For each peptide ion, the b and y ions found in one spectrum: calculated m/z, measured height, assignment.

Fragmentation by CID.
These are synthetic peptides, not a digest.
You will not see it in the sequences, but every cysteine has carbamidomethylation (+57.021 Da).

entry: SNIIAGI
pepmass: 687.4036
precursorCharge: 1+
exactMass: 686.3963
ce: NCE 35
mass: [202.0822, 315.1663, 373.2445, 428.2504, 486.3286, 499.2875, 556.3090]
intensity: [6, 39, 14, 56, 6, 100, 48]
ion: ["b2", "b3", "y4", "b4", "y5", "b5", "b6"]

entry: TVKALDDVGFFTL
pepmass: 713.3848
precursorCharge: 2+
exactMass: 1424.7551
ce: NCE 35
mass: [233.1496, 329.2183, 380.2180, 400.2554, 513.3395, 523.7795, 527.2864, 584.3079, 597.3137, 613.3268, 628.3665, 647.8375, 662.8610, 683.3763, 743.3934, 798.4033, 842.4618, 899.4833, 913.4302, 1026.5143, 1046.5516, 1097.5514, 1193.6201, 1225.6464, 1294.6677]
intensity: [17, 3, 24, 4, 23, 4, 5, 44, 13, 8, 24, 59, 1, 15, 17, 12, 100, 15, 22, 5, 77, 20, 64, 19, 3]
ion: ["y2", "b3", "y3", "b4", "b5", "b10++", "y4", "y5", "b11++", "y11++", "b6", "b12++", "y12++", "y6", "b7", "y7", "b8", "b9", "y8", "y9", "b10", "y10", "b11", "y11", "b12"]

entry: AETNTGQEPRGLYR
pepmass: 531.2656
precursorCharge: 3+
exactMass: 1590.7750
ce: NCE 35
mass: [201.0870, 302.1347, 381.2245, 416.1776, 445.7458, 508.2878, 509.7751, 517.2253, 538.2858, 588.8096, 645.8311, 696.3549]
intensity: [12, 3, 8, 2, 3, 2, 7, 5, 16, 15, 19, 100]
ion: ["b2", "b3", "y6++", "b4", "y7++", "y4", "y8++", "b5", "y9++", "y10++", "y11++", "y12++"]

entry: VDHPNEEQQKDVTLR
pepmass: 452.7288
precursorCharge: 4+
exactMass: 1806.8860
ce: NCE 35
mass: [195.1290, 215.1026, 282.1323, 288.2030, 346.6536, 352.1616, 366.2242, 389.2507, 402.5230, 411.1748, 430.2534, 440.8654, 475.2041, 486.2512, 488.3191, 494.2827, 531.9375, 558.8040, 563.2573, 570.2798, 603.3461, 623.3253, 660.7944, 692.2998, 710.3286, 728.8732]
intensity: [2, 1, 2, 6, 3, 13, 2, 16, 2, 8, 4, 7, 2, 67, 4, 5, 8, 14, 2, 100, 6, 4, 13, 2, 4, 10]
ion: ["y3++", "b2", "b5++", "y2", "b6++", "b3", "y6++", "y3", "b10+++", "b7++", "y7++", "b11+++", "b8++", "y12+++", "y4", "y8++", "y13+++", "y9++", "b5", "y14+++", "y5", "y10++", "b11++", "b6", "b12++", "y12++"]

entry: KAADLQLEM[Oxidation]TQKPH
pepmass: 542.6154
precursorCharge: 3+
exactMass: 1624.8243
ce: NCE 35
mass: [156.0768, 253.1295, 305.6690, 314.1767, 370.7187, 379.1867, 381.2245, 386.2034, 435.2400, 443.7080, 499.2875, 500.2500, 509.2831, 559.2816, 564.2793, 610.3307, 620.8214, 623.3108, 627.3461, 678.3348, 687.3583, 713.8534, 735.8847, 740.4301, 749.3719, 757.3661, 869.4727, 886.4088, 999.4928, 1016.5081, 1117.5558, 1245.6144]
intensity: [2, 9, 3, 2, 7, 13, 7, 6, 13, 4, 8, 17, 15, 2, 4, 26, 10, 2, 18, 8, 4, 38, 8, 25, 100, 17, 11, 7, 4, 2, 1, 3]
ion: ["y1", "y2", "y5++", "b6++", "b7++", "y6++", "y3", "b4", "b8++", "y7++", "b5", "y8++", "y4", "b10++", "y9++", "y5", "y10++", "b11++", "b6", "y11++", "b12++", "y12++", "b13++", "b7", "y13++", "y6", "b8", "y7", "y8", "b9", "b10", "b11"]

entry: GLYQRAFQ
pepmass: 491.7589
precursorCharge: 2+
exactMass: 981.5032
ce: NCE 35
mass: [147.0764, 171.1128, 261.1452, 294.1448, 334.1761, 345.1901, 365.1819, 406.7061, 418.7243, 462.2347, 463.2481, 521.2831, 618.3358, 649.3416, 689.3729, 812.4050, 836.4413]
intensity: [11, 4, 2, 30, 9, 2, 6, 100, 7, 9, 18, 20, 11, 26, 36, 26, 62]
ion: ["y1", "b2", "y4++", "y2", "b3", "b6++", "y3", "y6++", "b7++", "b4", "y7++", "y4", "b5", "y5", "b6", "y6", "b7"]

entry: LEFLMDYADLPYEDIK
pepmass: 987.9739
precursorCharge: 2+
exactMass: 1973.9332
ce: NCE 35
mass: [375.2238, 390.2024, 503.2864, 504.2664, 634.3269, 667.3297, 749.3538, 764.3825, 866.9106, 877.4666, 912.4172, 931.4319, 992.4935, 1063.5306, 1098.4812, 1211.5653, 1226.5940, 1341.6208, 1471.6814, 1472.6614, 1585.7455, 1600.7240, 1715.7510, 1828.8350]
intensity: [3, 6, 5, 3, 4, 3, 8, 100, 8, 30, 15, 1, 4, 35, 19, 46, 17, 27, 2, 16, 3, 3, 2, 3]
ion: ["y3", "b3", "b4", "y4", "b5", "y5", "b6", "y6", "y14++", "y7", "b7", "y15++", "y8", "y9", "b9", "b10", "y10", "y11", "b12", "y12", "y13", "b13", "b14", "b15"]

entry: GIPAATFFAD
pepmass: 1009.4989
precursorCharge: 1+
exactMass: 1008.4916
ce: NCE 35
mass: [410.2398, 511.2875, 600.2664, 658.3559, 671.3035, 742.3406, 805.4243, 839.3934, 876.4614]
intensity: [1, 4, 4, 19, 4, 1, 50, 100, 61]
ion: ["b5", "b6", "y5", "b7", "y6", "y7", "b8", "y8", "b9"]

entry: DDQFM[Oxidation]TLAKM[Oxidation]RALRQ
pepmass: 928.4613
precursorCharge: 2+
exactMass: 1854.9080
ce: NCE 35
mass: [749.4051, 813.4343, 855.4267, 870.9478]
intensity: [25, 100, 50, 75]
ion: ["y12++", "y13++", "b14++", "y14++"]

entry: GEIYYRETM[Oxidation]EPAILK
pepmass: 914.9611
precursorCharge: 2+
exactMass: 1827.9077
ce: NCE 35
mass: [541.3708, 693.3057, 728.8243, 782.3832, 785.3663, 821.9291, 841.9084, 1012.4734, 1159.5088, 1288.5514, 1456.6414, 1569.7253, 1682.8094]
intensity: [77, 15, 38, 15, 31, 77, 8, 15, 23, 100, 23, 62, 23]
ion: ["y5", "b11++", "b12++", "b6", "b13++", "y13++", "b14++", "b8", "b9", "b10", "b12", "b13", "b14"]